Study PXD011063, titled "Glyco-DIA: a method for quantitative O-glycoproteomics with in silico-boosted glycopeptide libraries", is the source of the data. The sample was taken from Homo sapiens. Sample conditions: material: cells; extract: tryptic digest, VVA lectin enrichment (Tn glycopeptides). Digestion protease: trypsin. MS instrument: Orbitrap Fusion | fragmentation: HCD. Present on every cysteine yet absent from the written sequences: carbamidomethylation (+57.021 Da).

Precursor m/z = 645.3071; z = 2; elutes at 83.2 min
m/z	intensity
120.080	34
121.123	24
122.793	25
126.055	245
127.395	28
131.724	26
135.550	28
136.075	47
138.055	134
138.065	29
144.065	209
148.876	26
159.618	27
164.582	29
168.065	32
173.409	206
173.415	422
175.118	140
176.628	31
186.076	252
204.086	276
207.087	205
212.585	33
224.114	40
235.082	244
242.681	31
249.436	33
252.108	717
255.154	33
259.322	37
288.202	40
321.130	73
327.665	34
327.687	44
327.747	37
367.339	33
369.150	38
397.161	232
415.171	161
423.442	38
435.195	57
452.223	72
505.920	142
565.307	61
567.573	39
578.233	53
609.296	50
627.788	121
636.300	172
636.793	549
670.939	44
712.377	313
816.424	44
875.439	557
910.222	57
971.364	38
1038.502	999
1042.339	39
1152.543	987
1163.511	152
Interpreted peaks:
120.080 Imm-F
136.075 Imm-Y
175.118 y1
224.114 a2
235.082 b2-NH3
252.108 b2
397.161 b3-H2O
415.171 b3
435.195 y3-NH3
452.223 y3
565.307 y4
578.233 b4
636.300 precursor-H2O++
636.793 precursor-NH3++
712.377 y5
875.439 y6
1038.502 y7
1152.543 y8
Interpretation: HNYYFINYR
Chance of being right: 99%
Modifications: none
Precursor mass error: +0.6 ppm
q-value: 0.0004
Taxon: Homo sapiens
Stretches of unproven order: N7-Y8